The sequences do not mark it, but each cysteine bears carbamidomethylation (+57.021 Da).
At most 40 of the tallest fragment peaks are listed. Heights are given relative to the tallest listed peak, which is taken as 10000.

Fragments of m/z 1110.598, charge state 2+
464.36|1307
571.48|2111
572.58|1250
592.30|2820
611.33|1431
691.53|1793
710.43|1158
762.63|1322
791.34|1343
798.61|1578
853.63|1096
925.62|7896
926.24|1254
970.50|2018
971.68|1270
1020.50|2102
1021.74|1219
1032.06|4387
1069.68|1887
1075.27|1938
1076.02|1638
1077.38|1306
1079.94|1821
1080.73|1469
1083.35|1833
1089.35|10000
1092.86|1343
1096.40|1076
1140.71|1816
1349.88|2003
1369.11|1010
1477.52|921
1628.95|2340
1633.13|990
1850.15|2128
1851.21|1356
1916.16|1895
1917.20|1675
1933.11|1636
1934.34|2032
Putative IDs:
- [Carbamyl]-DIVPGDIVEVAVGDKVPADIR: 0.55
- [Carbamyl]-DIVPGDIVEVAVGDKVPADLR: 0.30
Precursor neutral mass: 2219.181 Da
Fragment annotation (top candidate): 571.48 y5, 791.34 y15^2, 798.61 y7, 925.62 y18^2, 970.50 y9, 971.68 y9 13C, 1032.06 y20^2, 1069.68 y10, 1140.71 y11, 1850.15 y18, 1851.21 y18 13C, 1916.16 b19-NH3, 1917.20 b19-NH3 13C, 1933.11 b19

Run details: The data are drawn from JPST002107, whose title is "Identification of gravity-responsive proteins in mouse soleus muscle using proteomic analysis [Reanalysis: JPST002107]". Derived from Mus musculus. Sample details: strain: C57BL/6J; material: soleus muscle; treatment: hindlimb unloading. The digest was prepared with trypsin. The peptides were measured on LTQ Orbitrap Elite. Fragments were measured at unit resolution, so match them within 0.5 m/z.